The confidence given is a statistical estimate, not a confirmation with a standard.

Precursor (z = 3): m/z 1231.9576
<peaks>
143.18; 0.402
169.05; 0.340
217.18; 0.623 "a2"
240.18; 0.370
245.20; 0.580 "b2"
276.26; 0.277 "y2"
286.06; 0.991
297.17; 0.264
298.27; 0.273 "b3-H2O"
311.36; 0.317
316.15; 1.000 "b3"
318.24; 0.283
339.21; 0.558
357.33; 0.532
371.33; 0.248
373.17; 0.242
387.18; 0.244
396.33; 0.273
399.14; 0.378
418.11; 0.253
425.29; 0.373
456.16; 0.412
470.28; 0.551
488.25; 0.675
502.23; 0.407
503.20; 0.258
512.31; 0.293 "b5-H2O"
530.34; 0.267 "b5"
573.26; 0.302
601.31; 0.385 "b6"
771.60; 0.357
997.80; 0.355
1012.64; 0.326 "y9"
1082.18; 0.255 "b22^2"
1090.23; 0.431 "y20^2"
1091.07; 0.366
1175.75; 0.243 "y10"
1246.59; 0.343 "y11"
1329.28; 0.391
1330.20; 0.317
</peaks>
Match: MIAVDAVPAAVGATFTPAQLHTDGIAYLQYTSGSTR, probable, 90%
Modified residues: none; Formula: C164H257N43O52S; Precursor mass error: +0.0 ppm; Share of listed intensity explained: 34%; Backbone bonds with an ion: 10 of 35; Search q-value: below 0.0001; Measured neutral mass: 3692.851 Da

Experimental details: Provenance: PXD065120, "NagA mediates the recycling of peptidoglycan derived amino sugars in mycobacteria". Origin (species): Mycolicibacterium smegmatis. Cells grown in 7H9 to OD600 0.8, lysed by lysozyme, bead-beating and sonication; proteins run briefly on SDS-PAGE, in-gel trypsin digestion; nanoLC on Orbitrap Fusion, HCD, label-free. Conditions of this sample: material: whole cells; medium: Middlebrook 7H9; time: mid-exponential phase (OD600 0.8); genotype: nagA deletion mutant. Proteins were subjected to digestion with trypsin. The experiment used Orbitrap Fusion as its mass spectrometer. Fragment m/z values are accurate only to about 0.5.